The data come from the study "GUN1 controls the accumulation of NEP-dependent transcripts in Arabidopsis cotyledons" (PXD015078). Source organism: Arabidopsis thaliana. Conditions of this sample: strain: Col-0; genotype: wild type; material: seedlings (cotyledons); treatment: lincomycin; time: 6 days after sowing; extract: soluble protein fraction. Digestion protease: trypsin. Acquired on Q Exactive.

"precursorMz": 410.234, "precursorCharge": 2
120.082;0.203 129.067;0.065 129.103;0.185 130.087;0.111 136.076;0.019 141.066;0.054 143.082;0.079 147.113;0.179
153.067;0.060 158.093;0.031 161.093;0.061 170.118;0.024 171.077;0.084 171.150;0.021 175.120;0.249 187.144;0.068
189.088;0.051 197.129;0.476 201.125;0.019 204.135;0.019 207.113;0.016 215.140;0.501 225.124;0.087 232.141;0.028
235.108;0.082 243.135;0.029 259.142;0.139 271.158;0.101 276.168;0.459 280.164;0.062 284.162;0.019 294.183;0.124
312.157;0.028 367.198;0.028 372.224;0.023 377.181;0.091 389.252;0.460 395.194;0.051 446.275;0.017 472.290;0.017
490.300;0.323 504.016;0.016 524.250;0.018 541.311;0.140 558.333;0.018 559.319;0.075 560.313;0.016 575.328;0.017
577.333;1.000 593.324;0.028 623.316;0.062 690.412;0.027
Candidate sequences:
1. ELSTITR, probability 99%
Calculated monoisotopic mass: 818.4498 Da | Bonds covered: 6 of 6 | Neutral mass: 818.453 Da | Order not shown by the fragments: none
Peak identities:
120.082;0.203[?] 129.067;0.065[?] 129.103;0.185[?] 130.087;0.111[?] 136.076;0.019[?] 141.066;0.054[?] 143.082;0.079[?] 147.113;0.179[?]
153.067;0.060[?] 158.093;0.031[y1-NH3] 161.093;0.061[internal ST-CO] 170.118;0.024[?] 171.077;0.084[internal ST-H2O] 171.150;0.021[?] 175.120;0.249[y1] 187.144;0.068[?]
189.088;0.051[internal ST] 197.129;0.476[?] 201.125;0.019[internal LS] 204.135;0.019[?] 207.113;0.016[?] 215.140;0.501[a2] 225.124;0.087[b2-H2O] 232.141;0.028[?]
235.108;0.082[?] 243.135;0.029[b2] 259.142;0.139[y2-NH3] 271.158;0.101[?] 276.168;0.459[y2] 280.164;0.062[y5-H2O(2+)] 284.162;0.019[?] 294.183;0.124[?]
312.157;0.028[b3-H2O] 367.198;0.028[?] 372.224;0.023[y3-NH3] 377.181;0.091[?] 389.252;0.460[y3] 395.194;0.051[?] 446.275;0.017[?] 472.290;0.017[y4-H2O]
490.300;0.323[y4] 504.016;0.016[?] 524.250;0.018[?] 541.311;0.140[?] 558.333;0.018[?] 559.319;0.075[y5-H2O] 560.313;0.016[?] 575.328;0.017[?]
577.333;1.000[y5] 593.324;0.028[?] 623.316;0.062[?] 690.412;0.027[y6]